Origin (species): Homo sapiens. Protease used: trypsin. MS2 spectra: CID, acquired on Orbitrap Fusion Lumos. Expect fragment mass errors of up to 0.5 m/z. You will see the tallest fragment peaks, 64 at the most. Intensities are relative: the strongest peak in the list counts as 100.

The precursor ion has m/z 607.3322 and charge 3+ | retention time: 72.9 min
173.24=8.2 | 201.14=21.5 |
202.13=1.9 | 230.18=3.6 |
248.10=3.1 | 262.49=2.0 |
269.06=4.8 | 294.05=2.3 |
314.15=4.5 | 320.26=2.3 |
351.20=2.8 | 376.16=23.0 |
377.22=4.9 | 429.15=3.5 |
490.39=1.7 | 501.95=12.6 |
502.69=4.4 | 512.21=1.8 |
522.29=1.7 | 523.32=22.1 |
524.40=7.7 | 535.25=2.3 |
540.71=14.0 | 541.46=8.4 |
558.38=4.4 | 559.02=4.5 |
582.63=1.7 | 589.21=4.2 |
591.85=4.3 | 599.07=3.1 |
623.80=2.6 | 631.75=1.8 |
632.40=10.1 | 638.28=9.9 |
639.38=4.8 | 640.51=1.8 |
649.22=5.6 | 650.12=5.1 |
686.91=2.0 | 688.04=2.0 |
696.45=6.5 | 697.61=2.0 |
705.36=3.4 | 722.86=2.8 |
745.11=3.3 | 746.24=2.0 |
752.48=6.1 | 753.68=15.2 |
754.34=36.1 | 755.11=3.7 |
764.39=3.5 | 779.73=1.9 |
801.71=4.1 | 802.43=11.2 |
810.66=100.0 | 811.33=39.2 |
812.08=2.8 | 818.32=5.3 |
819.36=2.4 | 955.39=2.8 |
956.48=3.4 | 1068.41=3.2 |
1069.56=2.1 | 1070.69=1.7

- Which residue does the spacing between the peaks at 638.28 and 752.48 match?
  Taking the difference yields 114.20, in agreement with asparagine (N), residue mass 114.04.

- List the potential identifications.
  - SIIDEFLHINDFK(tmt), 99%

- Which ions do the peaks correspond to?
  376.16: y1, 523.32: y2, 638.28: y3, 752.48: y4, 501.95: y6 2+, 696.45: y9 2+, 754.34: y10 2+, 810.66: y11 2+, 540.71: y11 3+, 201.14: b2, 314.15: b3, 429.15: b4, 705.36: b6, 818.32: b7, 955.39: b8, 1068.41: b9, 591.85: b10 2+, 649.22: b11 2+, 722.86: b12 2+, 173.24: a2, 377.22: y1 isotope, 524.40: y2 isotope, 639.38: y3 isotope, 819.36: b7 isotope, 1069.56: b9 isotope